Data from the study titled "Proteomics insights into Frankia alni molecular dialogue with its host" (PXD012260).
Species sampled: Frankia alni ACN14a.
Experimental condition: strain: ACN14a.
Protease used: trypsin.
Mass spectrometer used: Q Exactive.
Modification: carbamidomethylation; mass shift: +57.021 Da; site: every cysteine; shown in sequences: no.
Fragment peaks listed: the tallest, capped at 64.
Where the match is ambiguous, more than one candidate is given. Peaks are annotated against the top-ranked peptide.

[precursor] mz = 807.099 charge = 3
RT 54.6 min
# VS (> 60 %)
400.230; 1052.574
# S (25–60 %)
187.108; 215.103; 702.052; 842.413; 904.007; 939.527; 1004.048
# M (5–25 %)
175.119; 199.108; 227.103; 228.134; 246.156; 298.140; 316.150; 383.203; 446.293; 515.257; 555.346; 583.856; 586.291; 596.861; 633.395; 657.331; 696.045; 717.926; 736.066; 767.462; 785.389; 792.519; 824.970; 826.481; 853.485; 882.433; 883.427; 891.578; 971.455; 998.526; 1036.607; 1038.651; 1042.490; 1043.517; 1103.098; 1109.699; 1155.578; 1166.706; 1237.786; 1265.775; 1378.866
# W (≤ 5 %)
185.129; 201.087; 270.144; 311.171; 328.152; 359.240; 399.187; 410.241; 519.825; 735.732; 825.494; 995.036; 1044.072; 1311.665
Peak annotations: y20++ = 1052.574, y18++ = 939.527, a2 = 187.108, y17++ = 904.007, y19++ = 1004.048, y20+++ = 702.052, b2 = 215.103, y16++ = 853.485, y14++ = 767.462, internal PE = 227.103, internal TP = 199.108, y1 = 175.119, b3-H2O = 298.140, b3 = 316.150, y8 = 826.481, y21++ = 1103.098, y10 = 1036.607, y15++ = 824.970, y21+++ M+1 = 736.066, internal ERP = 383.203, y11++ = 596.861, y13++ = 717.926, internal LA = 185.129, y21+++ = 735.732, internal TPEA = 399.187, y19-H2O++ = 995.036, internal EA = 201.087, y3 = 359.240, internal TPE = 328.152
Ranked matches:
1. DVTPEATGDVIERPIPGLAEALR [confident, 99%]
Modified residues: none; Monoisotopic mass: 2418.2755 Da; Matched intensity: 57%; Bond coverage: 14 of 22; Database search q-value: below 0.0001; Organism: Frankia alni; Order not fixed by the main ion series: D1-V2, I11-E12, P14-I15, P16-E20, A21-L22